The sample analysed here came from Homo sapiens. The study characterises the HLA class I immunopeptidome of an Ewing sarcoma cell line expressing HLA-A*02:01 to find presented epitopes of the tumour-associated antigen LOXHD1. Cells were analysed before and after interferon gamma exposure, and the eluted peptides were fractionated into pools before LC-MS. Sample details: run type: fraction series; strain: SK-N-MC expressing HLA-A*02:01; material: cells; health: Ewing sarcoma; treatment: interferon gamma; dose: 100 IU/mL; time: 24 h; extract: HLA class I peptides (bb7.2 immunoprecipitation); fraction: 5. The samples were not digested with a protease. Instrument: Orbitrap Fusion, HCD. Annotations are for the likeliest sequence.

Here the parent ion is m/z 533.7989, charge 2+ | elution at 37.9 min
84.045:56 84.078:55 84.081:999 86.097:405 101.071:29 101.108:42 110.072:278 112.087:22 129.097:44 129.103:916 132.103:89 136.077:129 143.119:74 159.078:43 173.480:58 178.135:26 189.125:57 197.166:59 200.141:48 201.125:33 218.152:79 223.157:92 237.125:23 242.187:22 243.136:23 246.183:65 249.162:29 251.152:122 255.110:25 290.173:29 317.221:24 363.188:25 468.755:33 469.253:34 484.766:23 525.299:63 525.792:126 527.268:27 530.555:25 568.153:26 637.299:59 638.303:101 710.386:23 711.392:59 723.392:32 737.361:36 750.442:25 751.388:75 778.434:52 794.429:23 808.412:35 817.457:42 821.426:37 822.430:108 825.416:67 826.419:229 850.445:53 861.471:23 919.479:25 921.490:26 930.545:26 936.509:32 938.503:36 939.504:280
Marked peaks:
84.081  Imm-K-NH3
86.097  Imm-L/I
101.108  a1
112.087  Imm-R-NH3
132.103  y1
136.077  Imm-Y
189.125  y2
242.187  b2
290.173  y3
710.386  y6
825.416  y7
938.503  y8
Candidate: KLDRTYTGL
Confidence in the match: near certain
Other candidates: none
Formula: C47H79N13O15 | Matched intensity: 33% | Bond coverage: 6 of 8 | Taxon: Homo sapiens | Neutral mass: 1065.583 Da | Order taken from the database: R4-Y6